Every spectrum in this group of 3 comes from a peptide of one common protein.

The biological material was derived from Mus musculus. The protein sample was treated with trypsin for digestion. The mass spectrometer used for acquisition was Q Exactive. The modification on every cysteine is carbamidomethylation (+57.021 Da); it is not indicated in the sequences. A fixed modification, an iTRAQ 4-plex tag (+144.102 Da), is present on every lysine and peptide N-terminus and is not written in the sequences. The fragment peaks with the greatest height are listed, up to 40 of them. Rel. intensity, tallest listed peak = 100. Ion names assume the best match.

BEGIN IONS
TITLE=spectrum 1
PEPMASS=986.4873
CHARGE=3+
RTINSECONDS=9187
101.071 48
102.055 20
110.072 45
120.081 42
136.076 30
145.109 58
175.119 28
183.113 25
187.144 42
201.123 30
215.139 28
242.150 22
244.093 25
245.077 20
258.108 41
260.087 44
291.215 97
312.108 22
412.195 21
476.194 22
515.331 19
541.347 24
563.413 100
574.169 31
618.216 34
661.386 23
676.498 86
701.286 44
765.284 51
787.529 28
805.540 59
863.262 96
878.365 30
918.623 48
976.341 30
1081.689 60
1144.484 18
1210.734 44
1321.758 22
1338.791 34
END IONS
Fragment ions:
m/z 291.22: y1
m/z 563.41: y2
m/z 676.50: y3
m/z 805.54: y4
m/z 918.62: y5
m/z 1081.69: y6
m/z 541.35: y6^2+
m/z 1210.73: y7
m/z 1338.79: y8
m/z 312.11: b1
m/z 574.17: b3
m/z 863.26: b6
m/z 976.34: b7
m/z 787.53: y4-H2O
m/z 1321.76: y8-NH3
m/z 661.39: y8-NH3^2+
m/z 476.19: b3-H3PO4
m/z 765.28: b6-H3PO4
m/z 878.37: b7-H3PO4
m/z 183.11: int(LS-H2O)
m/z 187.14: int(TL-CO)
m/z 201.12: int(LS)
m/z 215.14: int(TL)
m/z 242.15: int(LQ)
m/z 244.09: int(DGA)
m/z 258.11: int(QE)
m/z 260.09: int(SDG)
m/z 515.33: int(ELK)
m/z 101.07: Q immonium
m/z 102.06: E immonium
m/z 136.08: Y immonium
m/z 145.11: tag ion
Top hit: S[Phospho]M[Oxidation]DSSDLSDGAVTLQEYLELKK
Certainty: secure

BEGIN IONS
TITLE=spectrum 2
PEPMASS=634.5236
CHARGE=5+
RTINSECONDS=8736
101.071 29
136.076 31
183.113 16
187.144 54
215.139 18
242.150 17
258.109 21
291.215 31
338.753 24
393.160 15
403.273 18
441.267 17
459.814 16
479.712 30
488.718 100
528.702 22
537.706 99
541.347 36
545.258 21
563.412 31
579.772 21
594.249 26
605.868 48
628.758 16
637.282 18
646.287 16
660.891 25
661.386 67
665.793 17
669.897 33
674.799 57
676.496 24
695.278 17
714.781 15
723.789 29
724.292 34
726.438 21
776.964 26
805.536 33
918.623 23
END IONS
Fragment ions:
m/z 291.22: y1
m/z 563.41: y2
m/z 676.50: y3
m/z 338.75: y3^2+
m/z 805.54: y4
m/z 403.27: y4^2+
m/z 918.62: y5
m/z 459.81: y5^2+
m/z 541.35: y6^2+
m/z 605.87: y7^2+
m/z 669.90: y8^2+
m/z 726.44: y9^2+
m/z 776.96: y10^2+
m/z 393.16: b5^2+
m/z 537.71: b8^2+
m/z 594.25: b9^2+
m/z 695.28: b11^2+
m/z 723.79: b12^2+
m/z 660.89: y8-H2O^2+
m/z 441.27: b3-H3PO4
m/z 488.72: b8-H3PO4^2+
m/z 528.70: b8-H2O^2+
m/z 545.26: b9-H3PO4^2+
m/z 628.76: b10-H2O^2+
m/z 646.29: b11-H3PO4^2+
m/z 674.80: b12-H3PO4^2+
m/z 714.78: b12-H2O^2+
m/z 187.14: int(TL-CO)
m/z 215.14: int(TL)
m/z 242.15: int(LQ)
m/z 258.11: int(QE)
m/z 101.07: Q immonium
m/z 136.08: Y immonium
m/z 724.29: b12^2+ M+1
Top hit: ARS[Phospho]MDSSDLSDGAVTLQEYLELKK
Certainty: probable
Other contenders: ARSMDS[Phospho]SDLSDGAVTLQEYLELKK [outside chance]; ARSMDSS[Phospho]DLSDGAVTLQEYLELKK [outside chance]
Localization is not certain.

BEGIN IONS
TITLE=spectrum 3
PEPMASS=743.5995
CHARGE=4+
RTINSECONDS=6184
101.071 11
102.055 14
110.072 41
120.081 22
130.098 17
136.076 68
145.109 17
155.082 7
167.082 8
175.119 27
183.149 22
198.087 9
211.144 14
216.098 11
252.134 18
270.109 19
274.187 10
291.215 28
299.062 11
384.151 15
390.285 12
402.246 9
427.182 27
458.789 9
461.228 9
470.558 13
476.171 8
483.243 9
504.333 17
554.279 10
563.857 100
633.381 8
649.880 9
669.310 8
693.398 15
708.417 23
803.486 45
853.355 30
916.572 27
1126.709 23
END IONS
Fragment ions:
m/z 175.12: y1
m/z 504.33: y3
m/z 633.38: y4
m/z 803.49: y6
m/z 402.25: y6^2+
m/z 916.57: y7
m/z 458.79: y7^2+
m/z 1126.71: y9
m/z 563.86: y9^2+
m/z 649.88: y11^2+
m/z 693.40: y12^2+
m/z 483.24: b4
m/z 554.28: b5
m/z 669.31: b6
m/z 476.17: b8^2+
m/z 853.36: b8-H3PO4
m/z 427.18: b8-H3PO4^2+
m/z 183.15: int(PL-CO)
m/z 198.09: int(NT-H2O)
m/z 211.14: int(PL)
m/z 216.10: int(NT)
m/z 270.11: int(GDP)
m/z 101.07: Q immonium
m/z 102.06: E immonium
m/z 110.07: H immonium
m/z 136.08: Y immonium
m/z 145.11: tag ion
Top hit: HGSGADS[Phospho]DYENTQSGDPLLGLEGKR
Certainty: secure

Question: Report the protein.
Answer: ARF GTPase-activating protein GIT1 (Git1, Q68FF6).

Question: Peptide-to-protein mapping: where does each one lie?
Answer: ARSMDSSDLSDGAVTLQEYLELKK (417-440), SMDSSDLSDGAVTLQEYLELKK (419-440), HGSGADSDYENTQSGDPLLGLEGKR (599-623).

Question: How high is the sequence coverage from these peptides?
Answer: Of the 770 residues in the protein, the peptides cover 49, or 6%.